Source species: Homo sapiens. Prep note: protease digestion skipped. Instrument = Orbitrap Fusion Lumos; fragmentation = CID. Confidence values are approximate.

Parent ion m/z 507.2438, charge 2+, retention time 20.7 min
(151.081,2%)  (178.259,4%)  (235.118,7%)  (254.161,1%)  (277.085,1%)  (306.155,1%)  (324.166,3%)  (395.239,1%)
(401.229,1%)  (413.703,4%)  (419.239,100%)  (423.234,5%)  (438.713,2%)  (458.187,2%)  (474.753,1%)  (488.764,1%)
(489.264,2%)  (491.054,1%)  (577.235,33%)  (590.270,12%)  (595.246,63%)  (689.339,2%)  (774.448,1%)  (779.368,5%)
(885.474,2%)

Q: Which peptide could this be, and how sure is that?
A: HPASSDPRF (confident, 99%)

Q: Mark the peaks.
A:
  419.239 y3 +PRF
  779.368 y7
  438.713 y8 2+ +P
  235.118 b2 +HP
  306.155 b3 +A
  595.246 b6 +SSD
  401.229 y3-H2O
  577.235 b6-H2O
  254.161 int(PR)
  458.187 int(PASSD)

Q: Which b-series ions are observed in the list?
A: b2, b3 and b6.

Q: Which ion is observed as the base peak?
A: That peak, m/z 419.239, is y3: the last 3 residues (PRF), charge 1+.